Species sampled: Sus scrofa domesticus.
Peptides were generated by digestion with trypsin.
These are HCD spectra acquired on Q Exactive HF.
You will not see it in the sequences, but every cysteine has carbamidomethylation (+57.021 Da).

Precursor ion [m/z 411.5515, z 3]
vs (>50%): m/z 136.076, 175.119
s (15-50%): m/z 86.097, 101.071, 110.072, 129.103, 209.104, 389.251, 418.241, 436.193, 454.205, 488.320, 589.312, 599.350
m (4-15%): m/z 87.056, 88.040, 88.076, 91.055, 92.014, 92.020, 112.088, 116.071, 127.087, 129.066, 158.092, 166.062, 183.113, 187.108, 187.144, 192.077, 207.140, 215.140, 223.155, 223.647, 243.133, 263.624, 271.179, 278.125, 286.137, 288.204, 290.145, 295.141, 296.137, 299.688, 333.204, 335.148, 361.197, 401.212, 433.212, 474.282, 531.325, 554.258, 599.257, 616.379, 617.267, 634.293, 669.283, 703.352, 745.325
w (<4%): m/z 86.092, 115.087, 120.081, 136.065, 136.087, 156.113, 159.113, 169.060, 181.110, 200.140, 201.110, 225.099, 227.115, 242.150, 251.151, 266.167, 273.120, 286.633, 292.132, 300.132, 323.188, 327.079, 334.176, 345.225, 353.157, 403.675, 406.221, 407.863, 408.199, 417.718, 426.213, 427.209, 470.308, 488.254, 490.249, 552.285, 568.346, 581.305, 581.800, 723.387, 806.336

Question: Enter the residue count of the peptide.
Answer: Residues: 11.

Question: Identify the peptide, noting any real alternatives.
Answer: AHSGTYQVTLR
Match probability: 99%

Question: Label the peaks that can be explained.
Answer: imm(L/I) at 86.097 | imm(Q) at 101.071 | imm(H) at 110.072 | imm(R-17) at 112.088 | imm(Y) at 136.076 | y1-17 at 158.092 | y1 at 175.119 | a2 at 181.110 | int TL-28 at 187.144 | b2 at 209.104 | int TL at 215.140 | int HS at 225.099 | y2-17 at 271.179 | b3-18 at 278.125 | y2 at 288.204 | int YQ at 292.132 | b3 at 296.137 | y5-18^2+ at 299.688 | b6-18^2+ at 300.132 | b4-18 at 335.148 | b4 at 353.157 | y3 at 389.251 | a5 at 426.213 | b5-18 at 436.193 | b5 at 454.205 | y4-18 at 470.308 | y4 at 488.320 | y10^2+ at 581.305 | b6-18 at 599.257 | y5-17 at 599.350 | y5 at 616.379 | b6 at 617.267 | b7 at 745.325

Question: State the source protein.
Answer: Myosin-binding protein C, cardiac-type (A0A8D1JYK6), residues 1223 to 1233; number of other genes with the same peptide: 26.

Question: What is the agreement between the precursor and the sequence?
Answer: theoretical_mz=411.5509; error=+1.4 ppm.